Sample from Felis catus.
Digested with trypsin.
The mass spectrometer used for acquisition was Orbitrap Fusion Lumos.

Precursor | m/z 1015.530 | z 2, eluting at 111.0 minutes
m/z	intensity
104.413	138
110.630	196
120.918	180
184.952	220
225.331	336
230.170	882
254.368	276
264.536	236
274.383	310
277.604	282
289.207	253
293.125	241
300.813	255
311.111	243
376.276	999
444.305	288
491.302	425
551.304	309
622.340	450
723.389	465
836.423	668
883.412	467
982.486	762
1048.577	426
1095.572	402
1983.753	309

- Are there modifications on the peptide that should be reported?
  Yes, record a TMT 6/10/11-plex tag on the N-terminus, carbamidomethylation on C6 and a TMT 6/10/11-plex tag on K14.

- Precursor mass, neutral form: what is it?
  The m/z less the proton mass (1.00728), all multiplied by 2, is 2029.045 Da.

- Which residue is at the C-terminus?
  K (lysine).

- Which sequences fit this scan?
  1) (+229.16)-SSFATC(+57.02)VLVSEEDK(+229.16) - 0.99

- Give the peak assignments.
  y(1): 376.276
tag ion: 230.170
b(7): 982.486
y(5): 836.423
b(6): 883.412
b(5): 723.389
b(4): 622.340
y(7): 1048.577
y(2): 491.302
b(8): 1095.572
b(3): 551.304
a(1): 289.207

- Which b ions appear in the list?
  b3, b4, b5, b6, b7 and b8.

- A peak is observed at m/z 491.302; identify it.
  That peak, m/z 491.302, is y(2): the last 2 residues (DK), charge 1+.

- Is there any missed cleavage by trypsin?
  Missed cleavages: none.

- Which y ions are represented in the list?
  y1, y2, y5 and y7.